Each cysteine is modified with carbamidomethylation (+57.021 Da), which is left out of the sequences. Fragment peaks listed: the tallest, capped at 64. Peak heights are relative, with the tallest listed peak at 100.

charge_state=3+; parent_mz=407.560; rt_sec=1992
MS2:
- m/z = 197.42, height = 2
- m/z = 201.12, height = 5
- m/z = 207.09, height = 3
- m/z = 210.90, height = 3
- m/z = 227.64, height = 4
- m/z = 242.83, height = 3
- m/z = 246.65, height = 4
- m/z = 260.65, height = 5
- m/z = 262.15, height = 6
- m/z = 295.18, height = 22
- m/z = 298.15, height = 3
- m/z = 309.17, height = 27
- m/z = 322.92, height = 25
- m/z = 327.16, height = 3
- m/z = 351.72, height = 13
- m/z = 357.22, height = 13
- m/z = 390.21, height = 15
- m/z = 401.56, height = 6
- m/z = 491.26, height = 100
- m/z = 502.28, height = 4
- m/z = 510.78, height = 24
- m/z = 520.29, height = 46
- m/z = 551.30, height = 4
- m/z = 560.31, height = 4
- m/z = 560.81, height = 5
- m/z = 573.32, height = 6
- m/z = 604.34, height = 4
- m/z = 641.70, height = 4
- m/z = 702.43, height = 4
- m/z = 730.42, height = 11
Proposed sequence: TVRYPITQSR
Confidence: 90%
Calculated mass: 1219.6673 Da | Protein's organism: Homo sapiens | Order not shown by the fragments: S9-R10
Ions assigned:
y4	491.26
b4	520.29
b5 2+	309.17
y8 2+	510.78
y3	390.21
b3	357.22
b6	730.42
y2	262.15
parent-H2O 3+	401.56
b2	201.12
b4 2+	260.65
y9 2+ isotope	560.81
a6	702.43
b4-H2O	502.28
y5	604.34
y9 2+	560.31

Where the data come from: The biological source of the sample is Homo sapiens. The sample: material: cerebrospinal fluid microvesicles. Protein cleavage by trypsin. Ion dissociation was performed by HCD.